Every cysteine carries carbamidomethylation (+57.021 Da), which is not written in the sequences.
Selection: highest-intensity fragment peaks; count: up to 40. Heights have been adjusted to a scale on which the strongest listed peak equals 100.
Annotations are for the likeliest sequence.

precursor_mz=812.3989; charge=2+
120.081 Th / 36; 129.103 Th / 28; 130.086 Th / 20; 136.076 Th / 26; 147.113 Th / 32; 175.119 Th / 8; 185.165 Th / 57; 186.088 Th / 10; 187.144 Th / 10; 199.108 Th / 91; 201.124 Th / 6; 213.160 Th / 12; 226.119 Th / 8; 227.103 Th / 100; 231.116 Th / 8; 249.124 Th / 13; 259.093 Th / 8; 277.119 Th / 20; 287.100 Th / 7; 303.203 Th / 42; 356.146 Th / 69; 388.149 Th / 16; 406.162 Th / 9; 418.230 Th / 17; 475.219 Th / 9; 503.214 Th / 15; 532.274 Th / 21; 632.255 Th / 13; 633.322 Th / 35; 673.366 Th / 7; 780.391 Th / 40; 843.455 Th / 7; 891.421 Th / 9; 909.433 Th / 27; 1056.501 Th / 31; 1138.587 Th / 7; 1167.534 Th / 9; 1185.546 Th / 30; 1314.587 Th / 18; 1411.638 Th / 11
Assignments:
y1: 147.113
y3: 303.203
y4: 418.230
y5: 532.274
y6: 633.322
y7: 780.391
y8: 909.433
y9: 1056.501
y10: 1185.546
y11: 1314.587
y12: 1411.638
b2: 213.160
y1-H2O: 129.103
y1-NH3: 130.086
y8-H2O: 891.421
y10-H2O: 1167.534
a2: 185.165
internal PE-CO: 199.108
internal PE: 227.103
internal FT: 249.124
internal EE: 259.093
internal EF: 277.119
internal NDG: 287.100
internal PEE: 356.146
internal TNDG: 388.149
internal EEF: 406.162
internal PEEF: 503.214
internal PEEFE: 632.255
immonium F: 120.081
Match: IVPEEFEFTNDGVK
How sure: 0.99
Other possibilities: n/a
Mods: none
Elemental formula: C74H110N16O25
Precursor mass error: +0.3 ppm
Explained intensity: 89%
Cleavages seen: 11 of 13
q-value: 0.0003
Protein: Peptidase S9 prolyl oligopeptidase catalytic domain-containing protein (TDE_0100, Q73RI8)
Position in protein: 397-410
Taxon: Treponema denticola
Residues whose order the peaks leave open: I1-V2, G12-V13

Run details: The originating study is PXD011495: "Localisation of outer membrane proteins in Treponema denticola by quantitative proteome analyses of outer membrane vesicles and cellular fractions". Sample: Treponema denticola ATCC 35405. Sample details: strain: ATCC 35405. The proteins were cleaved with trypsin. Data were collected with HCD fragmentation on Q Exactive.